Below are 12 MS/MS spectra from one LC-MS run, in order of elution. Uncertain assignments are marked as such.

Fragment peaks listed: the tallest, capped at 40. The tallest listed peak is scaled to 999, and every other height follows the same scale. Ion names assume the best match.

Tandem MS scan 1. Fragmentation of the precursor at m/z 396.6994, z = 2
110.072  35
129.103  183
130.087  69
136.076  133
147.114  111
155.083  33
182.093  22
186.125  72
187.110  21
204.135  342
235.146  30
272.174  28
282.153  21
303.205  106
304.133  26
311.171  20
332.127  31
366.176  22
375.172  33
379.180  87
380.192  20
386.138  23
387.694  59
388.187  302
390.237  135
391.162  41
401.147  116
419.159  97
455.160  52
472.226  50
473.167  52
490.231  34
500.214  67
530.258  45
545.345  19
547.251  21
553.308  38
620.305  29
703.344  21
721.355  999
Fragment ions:
y1 147.114
y2 204.135
y3 303.205
y4 390.237
y7 721.355
y1-18 129.103
y1-17 130.087
y2-18 186.125
y2-17 187.110
y7-18 703.344
b4-17 386.138
b5-17 473.167
a2 155.083
precursor-18(2+) 387.694
precursor-17(2+) 388.187
internal Q(-17.03)GY 332.127
internal Q(-17.03)GYS 419.159
immonium Y 136.076
Proposed sequence: AQ(-17.03)GYSVGK [medium]

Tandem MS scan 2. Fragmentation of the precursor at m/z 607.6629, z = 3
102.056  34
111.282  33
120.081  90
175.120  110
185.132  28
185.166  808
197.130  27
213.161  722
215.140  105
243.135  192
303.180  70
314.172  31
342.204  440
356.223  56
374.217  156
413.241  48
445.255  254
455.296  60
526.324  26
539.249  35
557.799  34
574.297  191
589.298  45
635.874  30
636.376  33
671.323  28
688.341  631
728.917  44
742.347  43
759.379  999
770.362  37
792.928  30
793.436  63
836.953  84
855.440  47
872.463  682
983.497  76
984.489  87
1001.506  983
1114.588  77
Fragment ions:
y7 671.323
y9 855.440
y10 983.497
y5-18 539.249
immonium E 102.056
Proposed sequence: GLPVQ(+0.98)EIVQALGGSGHEK with an M+1 precursor [very low]; GLPVQEIVQALGGSGHEK with an M+2 precursor [very low]; GLPVQEIVQ(+0.98)ALGGSGHEK with an M+1 precursor [very low]
Deamidation and a 13C precursor both add about 1 Da.

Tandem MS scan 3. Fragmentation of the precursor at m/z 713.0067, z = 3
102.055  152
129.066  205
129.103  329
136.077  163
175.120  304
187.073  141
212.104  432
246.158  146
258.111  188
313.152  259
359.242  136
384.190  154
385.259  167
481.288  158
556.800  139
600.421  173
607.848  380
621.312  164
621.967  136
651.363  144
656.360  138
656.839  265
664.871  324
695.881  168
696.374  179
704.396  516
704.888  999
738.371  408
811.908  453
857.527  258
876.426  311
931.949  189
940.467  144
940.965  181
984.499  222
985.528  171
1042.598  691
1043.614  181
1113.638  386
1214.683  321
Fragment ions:
y1 175.120
y3 385.259
y5 651.363
y8 984.499
y9(2+) 556.800
y11(2+) 656.839
y12(2+) 738.371
y13(2+) 811.908
y14(2+) 876.426
y15(2+) 940.467
b2 129.066
b3 258.111
y15-17(2+) 931.949
immonium E 102.055
immonium Y 136.077
y15(2+) 13C 940.965
Proposed sequence: AGEQEFYAEKGFEHEPLR [high]
Bond coverage: 11 of 17
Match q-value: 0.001
Protein: CxxC-x17-CxxC domain protein (DEACI_0336, A0A8S0W6B8)
Order not fixed by the main ion series: A1-G2, A8-E9, G11-E13, H14-E15, P16-L17

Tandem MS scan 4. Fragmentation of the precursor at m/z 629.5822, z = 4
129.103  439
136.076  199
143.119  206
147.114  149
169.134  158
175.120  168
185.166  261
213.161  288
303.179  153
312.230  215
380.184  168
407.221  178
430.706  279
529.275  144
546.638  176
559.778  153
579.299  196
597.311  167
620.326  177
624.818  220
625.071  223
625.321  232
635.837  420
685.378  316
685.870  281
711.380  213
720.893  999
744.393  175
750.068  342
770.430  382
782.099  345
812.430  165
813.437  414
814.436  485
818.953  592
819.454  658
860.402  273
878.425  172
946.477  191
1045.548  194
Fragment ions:
y1 175.120
y2 303.179
y4 529.275
y5 685.378
y9(2+) 579.299
y10(2+) 635.837
y12(2+) 720.893
y13(2+) 770.430
y14(2+) 818.953
y20(3+) 750.068
b8 878.425
b7-18(2+) 380.184
b8-18 860.402
b8-18(2+) 430.706
precursor-17(4+) 625.071
internal VI-28 185.166
internal VI 213.161
precursor-17(4+) 13C 625.321
y14(2+) 13C 819.454
Proposed sequence: EHGRPAETPVAVIQWGTRPEQR with an M+1 precursor [fairly high]
Bond coverage: 10 of 21
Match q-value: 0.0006
Protein: uroporphyrinogen-III C-methyltransferase (DEACI_2418, A0A8S0X5L2)
Order not fixed by the main ion series: E1-H2, G3-T8, A11-V12, Q14-T17, P19-E20

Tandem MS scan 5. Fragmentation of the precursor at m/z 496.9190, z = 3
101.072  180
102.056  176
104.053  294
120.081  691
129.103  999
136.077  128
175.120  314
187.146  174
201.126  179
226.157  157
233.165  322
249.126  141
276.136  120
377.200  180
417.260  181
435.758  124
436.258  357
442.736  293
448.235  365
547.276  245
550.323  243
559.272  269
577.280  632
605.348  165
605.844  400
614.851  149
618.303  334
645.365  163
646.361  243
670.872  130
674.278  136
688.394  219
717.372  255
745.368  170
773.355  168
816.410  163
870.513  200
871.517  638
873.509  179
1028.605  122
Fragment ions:
y1 175.120
y3 377.200
y4 448.235
y5 577.280
y7 745.368
y8 816.410
y5-18 559.272
immonium E 102.056
immonium M 104.053
Proposed sequence: MKDLNAAS(-18.01)VEAAMR [very low]

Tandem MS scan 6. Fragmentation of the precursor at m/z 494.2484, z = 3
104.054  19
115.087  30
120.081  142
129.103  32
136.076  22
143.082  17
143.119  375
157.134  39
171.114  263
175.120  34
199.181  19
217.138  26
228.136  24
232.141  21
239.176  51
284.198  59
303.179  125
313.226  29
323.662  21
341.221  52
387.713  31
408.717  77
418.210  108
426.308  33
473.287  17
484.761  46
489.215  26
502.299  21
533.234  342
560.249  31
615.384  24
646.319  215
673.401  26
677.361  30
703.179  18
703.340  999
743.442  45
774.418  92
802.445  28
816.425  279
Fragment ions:
y5 677.361
y6 774.418
y6(2+) 387.713
b2 143.082
b4 489.215
b5 560.249
y1-18 129.103
a2 115.087
immonium F 120.081
Proposed sequence: AAW(+31.99)QAFPSWKEK [low]

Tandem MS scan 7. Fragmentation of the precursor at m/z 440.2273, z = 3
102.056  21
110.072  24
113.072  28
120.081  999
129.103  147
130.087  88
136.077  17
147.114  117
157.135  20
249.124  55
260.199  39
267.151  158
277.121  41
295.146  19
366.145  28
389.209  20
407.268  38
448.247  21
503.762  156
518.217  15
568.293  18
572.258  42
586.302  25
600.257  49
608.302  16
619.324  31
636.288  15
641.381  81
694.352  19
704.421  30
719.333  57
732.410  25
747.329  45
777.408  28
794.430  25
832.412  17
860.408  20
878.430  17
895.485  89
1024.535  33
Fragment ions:
y1 147.114
y2 260.199
y3 407.268
y5 641.381
y6 794.430
y7 895.485
y7(2+) 448.247
y8 1024.535
y9(2+) 586.302
b2 295.146
y1-18 129.103
y1-17 130.087
y6-17 777.408
y6-17(2+) 389.209
y8-18(2+) 503.762
a2 267.151
internal FE-28 249.124
internal FE 277.121
immonium E 102.056
immonium H 110.072
immonium F 120.081
Proposed sequence: FFETH(+15.99)PHFLK [medium]

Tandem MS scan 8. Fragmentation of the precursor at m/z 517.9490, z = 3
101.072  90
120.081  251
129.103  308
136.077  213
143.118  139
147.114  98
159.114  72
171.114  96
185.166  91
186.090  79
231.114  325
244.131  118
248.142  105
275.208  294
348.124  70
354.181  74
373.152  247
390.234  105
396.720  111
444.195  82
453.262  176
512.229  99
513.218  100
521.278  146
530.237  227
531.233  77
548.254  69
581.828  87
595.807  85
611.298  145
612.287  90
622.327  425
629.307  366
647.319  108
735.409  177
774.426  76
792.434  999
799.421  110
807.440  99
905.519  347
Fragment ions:
y1 147.114
y2 275.208
y3 390.234
y4 521.278
y5 622.327
y6 735.409
y7 792.434
y7(2+) 396.720
y8 905.519
y8(2+) 453.262
y11(2+) 581.828
b5 548.254
b6 647.319
y1-18 129.103
y7-18 774.426
b3-17 373.152
b4-17 444.195
b5-18 530.237
b6-18 629.307
b8-18 799.421
a1 101.072
a2 248.142
internal IG-28 143.118
internal IG 171.114
internal NA 186.090
internal DK 244.131
internal TMD 348.124
immonium F 120.081
Proposed sequence: QFNASVIGLTMDKK [high]
Bond coverage: 10 of 13
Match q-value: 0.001
Protein: Dihydropteroate synthase, DHPS (DEACI_1300, A0A8S0XC08)
Order not fixed by the main ion series: Q1-N3, A4-S5

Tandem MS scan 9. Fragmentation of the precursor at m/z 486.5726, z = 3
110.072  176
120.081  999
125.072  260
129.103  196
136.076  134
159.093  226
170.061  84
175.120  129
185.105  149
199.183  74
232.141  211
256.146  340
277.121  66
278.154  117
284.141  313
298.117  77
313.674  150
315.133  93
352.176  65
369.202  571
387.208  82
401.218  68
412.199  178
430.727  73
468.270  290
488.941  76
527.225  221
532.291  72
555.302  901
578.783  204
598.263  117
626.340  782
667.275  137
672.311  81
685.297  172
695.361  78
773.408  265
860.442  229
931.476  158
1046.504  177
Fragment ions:
y1 175.120
y2 232.141
y3 369.202
y3(2+) 185.105
y4 468.270
y5 555.302
y5(2+) 278.154
y6 626.340
y6(2+) 313.674
y7 773.408
y7(2+) 387.208
y8 860.442
y8(2+) 430.727
y9 931.476
y10 1046.504
b2 284.141
b3 412.199
b4 527.225
b5 598.263
b6 685.297
y3-17 352.176
y11-18(2+) 578.783
y12-17(2+) 672.311
a2 256.146
internal QDA 315.133
immonium H 110.072
immonium F 120.081
immonium W 159.093
Proposed sequence: PWQDASFASVHGR [high]
Bond coverage: 11 of 12
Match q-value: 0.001
Protein: Cobalt-precorrin-7 (C15)-methyltransferase [decarboxylating]/trimethylsulfonium-tetrahydrofolate N-methyltransferase (DEACI_2573, A0A8S0WGH9)
Order not fixed by the main ion series: P1-W2

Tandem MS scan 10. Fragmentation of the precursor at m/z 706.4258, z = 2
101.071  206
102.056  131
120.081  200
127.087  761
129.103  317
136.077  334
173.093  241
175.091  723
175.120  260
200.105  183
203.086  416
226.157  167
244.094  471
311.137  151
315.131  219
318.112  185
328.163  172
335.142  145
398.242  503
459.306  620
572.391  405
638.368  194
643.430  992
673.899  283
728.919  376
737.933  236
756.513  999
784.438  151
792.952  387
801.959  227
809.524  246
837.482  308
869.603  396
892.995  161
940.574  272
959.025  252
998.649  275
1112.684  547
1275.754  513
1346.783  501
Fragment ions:
y4 398.242
y8 809.524
y9 940.574
b2 173.093
y1-18 129.103
Proposed sequence: TALSVMGLIKPPGK [medium]

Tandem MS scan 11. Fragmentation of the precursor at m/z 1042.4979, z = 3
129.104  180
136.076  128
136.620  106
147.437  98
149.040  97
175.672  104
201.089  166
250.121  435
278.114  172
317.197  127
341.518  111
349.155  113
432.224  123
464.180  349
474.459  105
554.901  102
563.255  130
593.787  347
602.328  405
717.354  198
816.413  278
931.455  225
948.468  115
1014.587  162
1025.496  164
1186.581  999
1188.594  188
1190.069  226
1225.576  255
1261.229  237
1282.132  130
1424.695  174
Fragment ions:
y3 317.197
y4 432.224
y6 602.328
y7 717.354
y8 816.413
y9 931.455
y12 1186.581
y12(2+) 593.787
y20(2+) 1025.496
y23(2+) 1190.069
y24(2+) 1225.576
y25(2+) 1282.132
y28(2+) 1424.695
b2 278.114
b3 349.155
b4 464.180
b5 563.255
a2 250.121
internal AE 201.089
immonium Y 136.076
Proposed sequence: NYADVLAEAQ(+0.98)KLGYAESDPSADVDGLDAAR [fairly high]
Bond coverage: 14 of 29
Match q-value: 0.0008
Protein: Homoserine dehydrogenase (DEACI_0775, A0A8S0WYT0)
Order not fixed by the main ion series: N1-Y2, E8-Q10, K11-D18, P19-A21, G25-L26, A28-R30

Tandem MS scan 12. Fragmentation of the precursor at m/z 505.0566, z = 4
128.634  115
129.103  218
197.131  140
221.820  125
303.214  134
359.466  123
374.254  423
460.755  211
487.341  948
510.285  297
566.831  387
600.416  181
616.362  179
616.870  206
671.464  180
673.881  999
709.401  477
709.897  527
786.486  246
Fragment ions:
y2 303.214
y3 374.254
y4 487.341
y5 600.416
y6 671.464
y7 786.486
b8(2+) 460.755
b9(2+) 510.285
b10(2+) 566.831
b11(2+) 616.362
b12(2+) 673.881
b13(2+) 709.401
b13(2+) 13C 709.897
Proposed sequence: QLSQLRPD(-18.01)VLVDAILAKR [low]; QLS(-18.01)QLRPDVLVDAILAKR [low]
The doubt is over which residue is modified.
Protein: Selenium-dependent molybdenum hydroxylase system protein, YqeB (DEACI_0991, A0A8S0W765)

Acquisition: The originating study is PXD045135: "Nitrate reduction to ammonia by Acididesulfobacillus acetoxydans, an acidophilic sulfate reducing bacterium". Sample: Acididesulfobacillus acetoxydans. Sample details: strain: DSM 29876; material: cells; medium: anoxic basal medium with glycerol and yeast extract; time: mid-exponential phase; treatment: nitrate as electron acceptor (20 mM nitrate). Proteolytic enzyme: trypsin. Precursors were fragmented using HCD; instrument: Orbitrap Exploris 480.